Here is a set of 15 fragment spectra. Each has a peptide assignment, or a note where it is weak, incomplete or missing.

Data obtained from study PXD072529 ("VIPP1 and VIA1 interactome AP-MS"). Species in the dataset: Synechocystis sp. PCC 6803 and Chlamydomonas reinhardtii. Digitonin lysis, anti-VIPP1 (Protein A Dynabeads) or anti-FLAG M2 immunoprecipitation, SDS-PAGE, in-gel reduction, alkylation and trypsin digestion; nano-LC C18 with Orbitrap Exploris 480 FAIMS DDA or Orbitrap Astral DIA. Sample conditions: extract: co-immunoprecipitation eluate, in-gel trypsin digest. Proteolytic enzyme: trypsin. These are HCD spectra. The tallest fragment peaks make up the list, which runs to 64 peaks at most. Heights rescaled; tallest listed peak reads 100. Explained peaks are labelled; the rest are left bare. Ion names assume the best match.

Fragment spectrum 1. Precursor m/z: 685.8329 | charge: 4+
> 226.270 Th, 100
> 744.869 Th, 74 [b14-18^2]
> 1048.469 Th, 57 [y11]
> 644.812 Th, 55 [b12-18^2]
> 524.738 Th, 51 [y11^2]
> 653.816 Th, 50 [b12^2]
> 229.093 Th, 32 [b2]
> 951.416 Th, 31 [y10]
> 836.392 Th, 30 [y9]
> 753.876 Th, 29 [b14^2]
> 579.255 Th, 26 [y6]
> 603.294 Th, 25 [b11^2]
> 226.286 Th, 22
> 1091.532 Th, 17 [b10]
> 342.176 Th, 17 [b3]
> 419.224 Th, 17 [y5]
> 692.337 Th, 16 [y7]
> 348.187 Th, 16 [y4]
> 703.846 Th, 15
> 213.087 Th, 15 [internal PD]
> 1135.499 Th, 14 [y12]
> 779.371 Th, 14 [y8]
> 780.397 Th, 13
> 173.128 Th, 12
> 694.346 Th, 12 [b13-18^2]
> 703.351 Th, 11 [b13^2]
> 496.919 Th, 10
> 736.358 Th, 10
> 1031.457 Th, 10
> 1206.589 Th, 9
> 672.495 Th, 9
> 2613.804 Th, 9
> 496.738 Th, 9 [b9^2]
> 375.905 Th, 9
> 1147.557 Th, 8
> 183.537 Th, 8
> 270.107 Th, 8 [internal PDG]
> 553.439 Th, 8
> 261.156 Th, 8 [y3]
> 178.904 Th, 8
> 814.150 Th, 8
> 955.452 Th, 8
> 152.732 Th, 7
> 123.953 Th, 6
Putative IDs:
1) NNLVGHHGYVNTVTVSPDGSLC(+57.02)ASGGK (prob. 99%)
Precursor mass error: -0.4 ppm
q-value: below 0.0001
Order not fixed by the main ion series: V4-Y9, G25-K27

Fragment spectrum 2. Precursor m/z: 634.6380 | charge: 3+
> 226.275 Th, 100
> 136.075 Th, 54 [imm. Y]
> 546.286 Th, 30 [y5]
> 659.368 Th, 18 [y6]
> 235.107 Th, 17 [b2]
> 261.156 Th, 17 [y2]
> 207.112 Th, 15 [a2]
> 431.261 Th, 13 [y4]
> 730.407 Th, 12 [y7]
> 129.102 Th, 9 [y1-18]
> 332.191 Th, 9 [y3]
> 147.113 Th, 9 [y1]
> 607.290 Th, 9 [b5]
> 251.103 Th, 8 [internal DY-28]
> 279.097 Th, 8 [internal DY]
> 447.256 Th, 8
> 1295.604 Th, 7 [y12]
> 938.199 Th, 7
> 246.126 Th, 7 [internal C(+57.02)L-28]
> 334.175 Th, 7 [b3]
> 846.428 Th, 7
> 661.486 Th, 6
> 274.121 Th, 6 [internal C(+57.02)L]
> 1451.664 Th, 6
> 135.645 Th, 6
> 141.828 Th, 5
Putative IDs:
1) AYVC(+57.02)LTADYDALDVANK (prob. 99%)
Precursor mass error: +2.4 ppm
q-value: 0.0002
Order not fixed by the main ion series: A1-Y2, C4-L5, T6-D10

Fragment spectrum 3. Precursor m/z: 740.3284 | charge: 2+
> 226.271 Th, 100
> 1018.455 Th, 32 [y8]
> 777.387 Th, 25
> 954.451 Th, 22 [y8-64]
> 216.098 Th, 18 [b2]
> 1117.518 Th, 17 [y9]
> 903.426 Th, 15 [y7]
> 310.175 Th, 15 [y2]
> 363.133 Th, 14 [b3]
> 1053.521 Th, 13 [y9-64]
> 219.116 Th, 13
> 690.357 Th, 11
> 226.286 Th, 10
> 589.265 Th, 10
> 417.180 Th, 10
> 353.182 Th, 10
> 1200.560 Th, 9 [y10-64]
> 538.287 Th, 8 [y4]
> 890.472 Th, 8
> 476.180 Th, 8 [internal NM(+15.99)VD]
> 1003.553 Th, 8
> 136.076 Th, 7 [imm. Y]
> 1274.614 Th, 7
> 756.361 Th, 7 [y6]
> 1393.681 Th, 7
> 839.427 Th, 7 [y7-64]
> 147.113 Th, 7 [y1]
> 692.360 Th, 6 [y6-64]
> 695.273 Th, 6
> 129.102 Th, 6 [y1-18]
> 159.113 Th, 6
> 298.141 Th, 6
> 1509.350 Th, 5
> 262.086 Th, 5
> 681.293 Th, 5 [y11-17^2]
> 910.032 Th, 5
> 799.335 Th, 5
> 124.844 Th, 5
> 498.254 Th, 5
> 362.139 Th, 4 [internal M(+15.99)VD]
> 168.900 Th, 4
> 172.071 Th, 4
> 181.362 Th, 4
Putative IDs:
1) TNM(+15.99)VDFAM(+15.99)DIYK (prob. 99%)
Precursor mass error: +0.1 ppm
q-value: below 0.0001
Order not fixed by the main ion series: T1-N2, A7-M8, D9-I10

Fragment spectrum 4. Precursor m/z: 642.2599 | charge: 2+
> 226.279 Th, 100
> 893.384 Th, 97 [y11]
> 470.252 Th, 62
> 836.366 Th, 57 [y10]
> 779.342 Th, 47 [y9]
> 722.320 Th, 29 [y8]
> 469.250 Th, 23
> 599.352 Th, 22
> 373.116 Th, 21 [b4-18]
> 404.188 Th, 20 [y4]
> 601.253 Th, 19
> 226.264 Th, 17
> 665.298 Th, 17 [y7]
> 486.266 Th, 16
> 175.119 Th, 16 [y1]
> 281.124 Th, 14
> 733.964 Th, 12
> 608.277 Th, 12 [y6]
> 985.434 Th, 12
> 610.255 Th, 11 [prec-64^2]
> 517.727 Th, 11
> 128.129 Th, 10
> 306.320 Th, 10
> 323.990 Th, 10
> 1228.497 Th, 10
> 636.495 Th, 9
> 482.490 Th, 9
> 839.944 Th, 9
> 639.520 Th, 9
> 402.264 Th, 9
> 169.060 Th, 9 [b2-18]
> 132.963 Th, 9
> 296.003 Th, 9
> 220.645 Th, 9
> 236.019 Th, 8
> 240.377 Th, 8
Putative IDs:
1) EGGM(+15.99)GGGGGGFGGDR (prob. 99%)
Precursor mass error: +4.3 ppm
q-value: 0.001
Order not fixed by the main ion series: E1-M4, G10-F11, G12-D14

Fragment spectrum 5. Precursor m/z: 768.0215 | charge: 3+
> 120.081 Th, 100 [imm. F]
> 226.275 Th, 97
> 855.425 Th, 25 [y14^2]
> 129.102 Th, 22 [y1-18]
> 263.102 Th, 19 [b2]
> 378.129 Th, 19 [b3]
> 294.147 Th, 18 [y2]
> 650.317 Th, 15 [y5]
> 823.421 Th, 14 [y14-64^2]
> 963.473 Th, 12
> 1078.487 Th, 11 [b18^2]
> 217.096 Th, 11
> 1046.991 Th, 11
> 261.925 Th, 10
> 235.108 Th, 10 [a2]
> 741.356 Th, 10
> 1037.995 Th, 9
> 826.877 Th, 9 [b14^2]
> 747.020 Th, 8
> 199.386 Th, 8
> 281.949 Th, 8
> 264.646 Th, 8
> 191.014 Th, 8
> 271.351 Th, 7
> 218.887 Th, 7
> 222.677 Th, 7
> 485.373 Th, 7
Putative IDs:
1) FDDTNPSKEKDEFVENIM(+15.99)K (prob. 90%)
Precursor mass error: -1.9 ppm
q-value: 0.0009
Order not fixed by the main ion series: F1-D2, T4-N5, P6-V14, E15-I17

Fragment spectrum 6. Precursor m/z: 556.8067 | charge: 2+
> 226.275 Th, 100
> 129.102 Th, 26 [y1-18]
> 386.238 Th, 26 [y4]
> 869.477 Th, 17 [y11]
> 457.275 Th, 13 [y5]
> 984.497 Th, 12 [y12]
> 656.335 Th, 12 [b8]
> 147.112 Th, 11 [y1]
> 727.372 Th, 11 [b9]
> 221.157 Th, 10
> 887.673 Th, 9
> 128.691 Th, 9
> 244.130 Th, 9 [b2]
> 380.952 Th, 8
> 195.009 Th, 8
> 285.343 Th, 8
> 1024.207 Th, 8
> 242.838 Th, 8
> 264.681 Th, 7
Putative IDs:
1) KDAGAAAAAPAAK (prob. 90%)
Precursor mass error: +0.2 ppm
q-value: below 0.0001
Order not fixed by the main ion series: A3-A8, P10-A12

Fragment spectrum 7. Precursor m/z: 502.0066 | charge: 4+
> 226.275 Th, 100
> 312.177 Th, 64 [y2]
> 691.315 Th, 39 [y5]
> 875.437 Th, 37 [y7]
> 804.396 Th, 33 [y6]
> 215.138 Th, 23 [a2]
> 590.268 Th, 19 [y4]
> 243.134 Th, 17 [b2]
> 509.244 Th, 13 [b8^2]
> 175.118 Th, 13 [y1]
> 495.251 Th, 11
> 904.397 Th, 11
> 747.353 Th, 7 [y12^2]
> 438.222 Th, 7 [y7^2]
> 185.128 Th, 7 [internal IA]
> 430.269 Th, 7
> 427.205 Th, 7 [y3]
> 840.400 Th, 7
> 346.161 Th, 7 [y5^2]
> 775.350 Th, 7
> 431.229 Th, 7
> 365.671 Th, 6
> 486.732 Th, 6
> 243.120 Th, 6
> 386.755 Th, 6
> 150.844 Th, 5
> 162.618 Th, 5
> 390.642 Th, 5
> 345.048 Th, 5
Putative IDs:
1) IEIRPM(+15.99)M(+15.99)NIALTYDHR (prob. 99%)
Precursor mass error: +2.6 ppm
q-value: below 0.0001
Order not fixed by the main ion series: I1-E2, I3-R4, P5-N8

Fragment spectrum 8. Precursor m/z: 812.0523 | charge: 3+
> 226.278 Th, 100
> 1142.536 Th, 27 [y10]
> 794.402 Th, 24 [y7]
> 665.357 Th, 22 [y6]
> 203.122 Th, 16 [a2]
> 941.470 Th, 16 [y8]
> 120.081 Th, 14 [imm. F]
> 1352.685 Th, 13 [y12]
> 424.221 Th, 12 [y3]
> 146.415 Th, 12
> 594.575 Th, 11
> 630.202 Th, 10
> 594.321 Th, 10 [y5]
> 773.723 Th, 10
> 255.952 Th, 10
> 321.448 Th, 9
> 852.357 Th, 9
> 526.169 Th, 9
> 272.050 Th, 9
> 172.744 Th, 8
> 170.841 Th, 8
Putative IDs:
1) VMPFSTAC(+57.02)STPLSNFEAGLNYK (prob. 90%)
Precursor mass error: +0.2 ppm
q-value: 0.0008
Order not fixed by the main ion series: V1-T10, P11-L12, S13-N14, G18-L19, N20-K22

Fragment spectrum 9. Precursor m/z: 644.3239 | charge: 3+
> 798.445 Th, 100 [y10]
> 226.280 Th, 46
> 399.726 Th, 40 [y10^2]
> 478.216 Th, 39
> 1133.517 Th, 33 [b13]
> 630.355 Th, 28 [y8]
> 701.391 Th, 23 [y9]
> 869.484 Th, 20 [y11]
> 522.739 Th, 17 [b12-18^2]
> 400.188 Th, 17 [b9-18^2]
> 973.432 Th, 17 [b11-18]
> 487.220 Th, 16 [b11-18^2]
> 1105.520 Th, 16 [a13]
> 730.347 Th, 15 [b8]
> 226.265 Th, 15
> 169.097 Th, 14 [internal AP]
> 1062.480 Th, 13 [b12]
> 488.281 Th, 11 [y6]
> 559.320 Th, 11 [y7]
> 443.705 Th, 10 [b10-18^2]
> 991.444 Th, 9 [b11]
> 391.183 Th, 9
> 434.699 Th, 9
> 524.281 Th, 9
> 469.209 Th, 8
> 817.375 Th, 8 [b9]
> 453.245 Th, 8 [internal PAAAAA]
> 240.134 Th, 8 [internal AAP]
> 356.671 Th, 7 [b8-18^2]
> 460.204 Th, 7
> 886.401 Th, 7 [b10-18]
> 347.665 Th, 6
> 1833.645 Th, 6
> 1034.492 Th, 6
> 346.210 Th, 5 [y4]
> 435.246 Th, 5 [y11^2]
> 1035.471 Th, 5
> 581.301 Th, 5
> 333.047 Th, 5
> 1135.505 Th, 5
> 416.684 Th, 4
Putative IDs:
1) RPGGSSSTSSSAAPAAAAAAGAK (prob. 90%)
Precursor mass error: -0.3 ppm
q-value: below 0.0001
Order not fixed by the main ion series: R1-T8, A20-K23

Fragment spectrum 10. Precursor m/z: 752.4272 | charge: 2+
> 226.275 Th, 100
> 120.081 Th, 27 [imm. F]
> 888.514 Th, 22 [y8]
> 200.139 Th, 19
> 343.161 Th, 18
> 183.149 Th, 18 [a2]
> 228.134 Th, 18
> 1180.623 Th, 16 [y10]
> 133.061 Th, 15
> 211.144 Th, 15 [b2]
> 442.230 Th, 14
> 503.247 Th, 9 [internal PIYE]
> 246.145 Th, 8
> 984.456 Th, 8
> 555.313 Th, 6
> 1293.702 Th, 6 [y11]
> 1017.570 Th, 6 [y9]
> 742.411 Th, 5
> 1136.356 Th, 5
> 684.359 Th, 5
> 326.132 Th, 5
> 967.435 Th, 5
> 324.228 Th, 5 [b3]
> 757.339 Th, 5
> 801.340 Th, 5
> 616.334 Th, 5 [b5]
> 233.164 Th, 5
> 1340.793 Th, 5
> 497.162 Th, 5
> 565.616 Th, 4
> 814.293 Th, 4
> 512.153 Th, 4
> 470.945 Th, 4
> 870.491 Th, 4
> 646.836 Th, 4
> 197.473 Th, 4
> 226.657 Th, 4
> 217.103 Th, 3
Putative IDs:
1) LPIYEPGLFEVVK (prob. 90%)
Precursor mass error: +0.9 ppm
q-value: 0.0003
Order not fixed by the main ion series: L1-P2, P6-K13

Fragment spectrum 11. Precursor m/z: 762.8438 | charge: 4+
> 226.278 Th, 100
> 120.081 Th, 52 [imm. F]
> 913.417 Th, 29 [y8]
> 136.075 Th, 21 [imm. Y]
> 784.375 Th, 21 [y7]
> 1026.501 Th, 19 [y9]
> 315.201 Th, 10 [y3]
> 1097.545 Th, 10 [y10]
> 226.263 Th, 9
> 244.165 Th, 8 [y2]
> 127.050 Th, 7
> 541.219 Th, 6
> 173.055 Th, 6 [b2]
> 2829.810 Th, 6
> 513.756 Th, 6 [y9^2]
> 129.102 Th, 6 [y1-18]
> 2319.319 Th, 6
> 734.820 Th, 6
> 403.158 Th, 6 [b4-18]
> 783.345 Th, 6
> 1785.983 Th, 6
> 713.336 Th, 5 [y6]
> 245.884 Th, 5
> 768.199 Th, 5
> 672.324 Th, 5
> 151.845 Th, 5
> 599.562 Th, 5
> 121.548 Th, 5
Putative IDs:
1) GDFTNM(+15.99)PFKENTFDGAYAIEATC(+57.02)HAPK (prob. 90%)
Precursor mass error: +1.0 ppm
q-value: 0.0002
Order not fixed by the main ion series: G1-D2, F3-Y17, T22-H24, P26-K27

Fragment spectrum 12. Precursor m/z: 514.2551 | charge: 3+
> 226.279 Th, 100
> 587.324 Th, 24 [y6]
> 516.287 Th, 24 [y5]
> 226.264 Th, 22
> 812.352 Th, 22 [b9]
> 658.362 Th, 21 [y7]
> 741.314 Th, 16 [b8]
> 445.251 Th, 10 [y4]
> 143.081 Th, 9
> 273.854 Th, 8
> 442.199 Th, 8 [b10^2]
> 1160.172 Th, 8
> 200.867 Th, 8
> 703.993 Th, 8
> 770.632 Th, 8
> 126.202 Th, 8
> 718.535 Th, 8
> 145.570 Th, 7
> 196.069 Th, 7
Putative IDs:
1) TGHESSAAAAAAAAAQR (prob. 90%)
Precursor mass error: +2.9 ppm
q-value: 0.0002
Order not fixed by the main ion series: T1-A8, A14-R17

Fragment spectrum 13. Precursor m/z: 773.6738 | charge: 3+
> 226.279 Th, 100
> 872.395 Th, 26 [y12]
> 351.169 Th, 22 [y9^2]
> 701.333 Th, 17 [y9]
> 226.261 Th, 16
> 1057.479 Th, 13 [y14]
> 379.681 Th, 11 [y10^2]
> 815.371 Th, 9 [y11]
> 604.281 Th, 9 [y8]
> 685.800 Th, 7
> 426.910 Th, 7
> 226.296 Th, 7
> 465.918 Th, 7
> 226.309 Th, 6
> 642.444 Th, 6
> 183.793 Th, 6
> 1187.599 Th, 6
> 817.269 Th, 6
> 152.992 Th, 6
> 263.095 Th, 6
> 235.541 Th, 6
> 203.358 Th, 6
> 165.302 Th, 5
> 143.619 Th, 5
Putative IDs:
1) SGSATPAGGAGGGGGGYGQGGGPGGGGGSGR (prob. 60%)

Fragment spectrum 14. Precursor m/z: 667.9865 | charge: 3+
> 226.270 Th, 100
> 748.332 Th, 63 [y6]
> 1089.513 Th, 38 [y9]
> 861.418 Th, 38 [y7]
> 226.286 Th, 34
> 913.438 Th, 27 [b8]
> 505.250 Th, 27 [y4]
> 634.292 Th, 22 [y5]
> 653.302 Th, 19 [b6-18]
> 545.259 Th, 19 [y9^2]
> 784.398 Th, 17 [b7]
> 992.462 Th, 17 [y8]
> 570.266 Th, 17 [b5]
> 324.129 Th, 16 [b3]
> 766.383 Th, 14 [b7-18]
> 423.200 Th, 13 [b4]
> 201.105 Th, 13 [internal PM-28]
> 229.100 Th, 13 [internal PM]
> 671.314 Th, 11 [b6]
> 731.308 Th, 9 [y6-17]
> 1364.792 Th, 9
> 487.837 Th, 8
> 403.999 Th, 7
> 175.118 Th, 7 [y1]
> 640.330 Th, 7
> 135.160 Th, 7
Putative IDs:
1) EGHVFTIEPMINEGSWR (prob. 99%)
Precursor mass error: -1.9 ppm
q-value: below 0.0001
Order not fixed by the main ion series: E1-H3, G14-W16

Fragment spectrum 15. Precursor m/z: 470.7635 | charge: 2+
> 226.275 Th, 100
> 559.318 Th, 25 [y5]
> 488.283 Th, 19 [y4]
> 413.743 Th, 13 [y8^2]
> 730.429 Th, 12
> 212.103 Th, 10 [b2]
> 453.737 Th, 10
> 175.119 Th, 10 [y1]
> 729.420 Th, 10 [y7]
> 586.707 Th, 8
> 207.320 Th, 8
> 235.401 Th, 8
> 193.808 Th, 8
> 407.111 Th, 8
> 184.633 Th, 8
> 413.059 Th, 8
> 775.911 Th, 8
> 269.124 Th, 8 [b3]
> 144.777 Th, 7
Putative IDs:
1) NPGLALAER (prob. 99%)
Precursor mass error: -1.4 ppm
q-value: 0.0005
Order not fixed by the main ion series: L6-E8